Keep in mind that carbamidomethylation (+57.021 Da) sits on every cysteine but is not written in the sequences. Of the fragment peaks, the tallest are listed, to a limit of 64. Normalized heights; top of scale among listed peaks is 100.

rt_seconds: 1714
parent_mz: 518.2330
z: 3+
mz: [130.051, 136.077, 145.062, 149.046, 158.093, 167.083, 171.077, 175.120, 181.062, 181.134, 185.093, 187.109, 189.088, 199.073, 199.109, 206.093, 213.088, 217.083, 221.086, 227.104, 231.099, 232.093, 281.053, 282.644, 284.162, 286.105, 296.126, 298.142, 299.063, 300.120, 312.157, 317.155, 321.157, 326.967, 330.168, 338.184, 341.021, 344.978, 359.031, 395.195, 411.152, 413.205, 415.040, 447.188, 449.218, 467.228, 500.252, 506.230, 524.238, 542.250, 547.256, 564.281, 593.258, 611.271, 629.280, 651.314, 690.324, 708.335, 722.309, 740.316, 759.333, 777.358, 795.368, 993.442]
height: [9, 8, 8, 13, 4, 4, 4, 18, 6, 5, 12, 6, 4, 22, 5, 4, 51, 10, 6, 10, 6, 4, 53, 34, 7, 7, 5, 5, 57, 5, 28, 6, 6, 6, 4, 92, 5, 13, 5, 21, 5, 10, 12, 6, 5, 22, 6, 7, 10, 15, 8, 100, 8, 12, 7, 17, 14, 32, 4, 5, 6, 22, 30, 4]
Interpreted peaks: 175.12 is y1 +R, 338.18 is y2 +Y, 467.23 is y3 +E, 564.28 is y4 +P, 282.64 is y4(2+), 651.31 is y5 +S, 708.34 is y6 +G, 795.37 is y7 +S, 506.23 is y9(2+) +SE, 213.09 is b2 +PD, 312.16 is b3 +V, 413.21 is b4 +T, 542.25 is b5 +E, 629.28 is b6 +S, 158.09 is y1-NH3, 321.16 is y2-NH3, 449.22 is y3-H2O, 547.26 is y4-NH3, 317.16 is y5-H2O(2+), 690.32 is y6-H2O, 777.36 is y7-H2O, 993.44 is y9-H2O, 395.20 is b4-H2O, 524.24 is b5-H2O, 611.27 is b6-H2O, 740.32 is b7-H2O, 185.09 is a2, 284.16 is a3, 145.06 is int(SG), 189.09 is int(ES-CO), 199.07 is int(ES-H2O), 199.11 is int(PE-CO), 217.08 is int(ES), 227.10 is int(PE), 231.10 is int(TE), 232.09 is int(SGS), 330.17 is int(VTE), 136.08 is immonium Y
Top candidate: PDVTESESGSPEYR
Estimated confidence: 99%
Mods: none; Molecular formula: C64H97N17O28; Mass error: +5.3 ppm; Backbone bonds with an ion: 12 of 13; Neutral mass: 1551.677 Da; Order not fixed by the main ion series: P1-D2

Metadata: Sample: Homo sapiens. enzyme=trypsin. Precursor fragmentation: HCD.